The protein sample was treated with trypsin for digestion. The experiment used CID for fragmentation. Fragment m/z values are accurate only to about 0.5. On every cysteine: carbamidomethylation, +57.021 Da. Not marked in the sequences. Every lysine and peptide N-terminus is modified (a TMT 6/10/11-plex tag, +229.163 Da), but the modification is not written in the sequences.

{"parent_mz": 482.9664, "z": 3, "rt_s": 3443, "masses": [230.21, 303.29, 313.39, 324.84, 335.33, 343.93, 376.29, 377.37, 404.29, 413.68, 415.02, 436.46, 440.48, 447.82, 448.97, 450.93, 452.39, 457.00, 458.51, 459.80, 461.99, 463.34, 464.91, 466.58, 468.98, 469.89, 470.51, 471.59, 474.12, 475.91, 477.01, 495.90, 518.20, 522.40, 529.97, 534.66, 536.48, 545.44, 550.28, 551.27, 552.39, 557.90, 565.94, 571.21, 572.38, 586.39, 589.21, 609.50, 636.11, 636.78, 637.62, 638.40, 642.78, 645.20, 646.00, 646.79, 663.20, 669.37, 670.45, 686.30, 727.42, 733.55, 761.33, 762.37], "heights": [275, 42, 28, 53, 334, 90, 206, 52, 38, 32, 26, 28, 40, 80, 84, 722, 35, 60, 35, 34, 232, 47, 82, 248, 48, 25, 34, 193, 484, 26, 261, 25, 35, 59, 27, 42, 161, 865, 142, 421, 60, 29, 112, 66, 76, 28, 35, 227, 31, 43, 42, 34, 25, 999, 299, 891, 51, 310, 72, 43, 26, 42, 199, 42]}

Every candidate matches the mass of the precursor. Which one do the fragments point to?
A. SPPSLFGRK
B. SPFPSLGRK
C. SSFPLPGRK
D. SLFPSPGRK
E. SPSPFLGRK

Option C. A count of matched b and y ions gives 5 for A, 4 for B, 11 for C, 7 for D and 5 for E.

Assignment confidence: 99%
Fragment matches: 551.27 (b3) | 477.01 (precursor-H2O³⁺) | 376.29 (y1) | 761.33 (b5) | 536.48 (b8²⁺) | 565.94 (y8²⁺) | 343.93 (y4²⁺) | 448.97 (y6²⁺) | 552.39 (b3 iso1) | 377.37 (y1 iso1) | 762.37 (b5 iso1) | 404.29 (b2)